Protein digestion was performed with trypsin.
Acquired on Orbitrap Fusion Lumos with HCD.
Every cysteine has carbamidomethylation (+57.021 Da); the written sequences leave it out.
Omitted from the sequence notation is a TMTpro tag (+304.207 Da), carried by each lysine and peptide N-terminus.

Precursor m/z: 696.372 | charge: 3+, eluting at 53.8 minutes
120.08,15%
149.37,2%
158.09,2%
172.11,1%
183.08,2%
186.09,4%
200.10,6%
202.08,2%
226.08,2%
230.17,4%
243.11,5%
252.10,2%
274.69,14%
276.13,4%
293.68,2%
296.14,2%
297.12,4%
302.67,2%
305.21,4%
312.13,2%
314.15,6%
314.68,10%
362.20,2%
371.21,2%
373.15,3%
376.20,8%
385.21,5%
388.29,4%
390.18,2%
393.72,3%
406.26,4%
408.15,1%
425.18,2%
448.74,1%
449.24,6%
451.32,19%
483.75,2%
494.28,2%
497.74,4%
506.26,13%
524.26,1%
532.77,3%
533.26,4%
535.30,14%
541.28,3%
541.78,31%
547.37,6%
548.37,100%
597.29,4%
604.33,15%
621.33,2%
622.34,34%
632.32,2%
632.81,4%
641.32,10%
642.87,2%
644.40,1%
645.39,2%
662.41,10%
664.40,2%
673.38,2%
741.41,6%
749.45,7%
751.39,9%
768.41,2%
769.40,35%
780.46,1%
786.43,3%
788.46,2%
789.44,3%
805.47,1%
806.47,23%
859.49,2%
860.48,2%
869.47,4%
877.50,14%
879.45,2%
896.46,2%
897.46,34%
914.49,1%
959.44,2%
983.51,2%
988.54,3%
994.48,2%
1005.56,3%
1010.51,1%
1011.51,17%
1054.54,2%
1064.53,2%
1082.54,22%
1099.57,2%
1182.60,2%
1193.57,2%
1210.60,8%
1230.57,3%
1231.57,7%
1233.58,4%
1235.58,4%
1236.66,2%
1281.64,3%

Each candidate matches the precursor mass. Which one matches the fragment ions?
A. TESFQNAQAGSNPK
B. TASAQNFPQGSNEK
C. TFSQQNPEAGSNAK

A = TESFQNAQAGSNPK.

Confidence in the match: secure
Interpreted peaks: Imm-F at 120.08 | int. NA-CO at 158.09 | int. AQ-CO at 172.11 | int. NA at 186.09 | int. AQ at 200.10 | int. SN at 202.08 | int. QN at 243.11 | y2 2+ at 274.69 | int. FQ at 276.13 | cleaved tag at 305.21 | int. QNA at 314.15 | int. FQN at 390.18 | b1 at 406.26 | y1 at 451.32 | y7-H2O 2+ at 494.28 | b2 at 535.30 | y2 at 548.37 | b3-H2O at 604.33 | b3 at 622.34 | y3-H2O at 644.40 | y3-NH3 at 645.39 | y3 at 662.41 | a4 at 741.41 | y4 at 749.45 | b4-H2O at 751.39 | b4 at 769.40 | y5-H2O at 788.46 | y5-NH3 at 789.44 | y5 at 806.47 | y6-H2O at 859.49 | y6-NH3 at 860.48 | a5 at 869.47 | y6 at 877.50 | b5-H2O at 879.45 | b5 at 897.46 | a6 at 983.51 | y7-NH3 at 988.54 | b6-NH3 at 994.48 | y7 at 1005.56 | b6 at 1011.51 | a7 at 1054.54 | b7-H2O at 1064.53 | b7 at 1082.54 | a8 at 1182.60 | b8-NH3 at 1193.57 | b8 at 1210.60 | b9 at 1281.64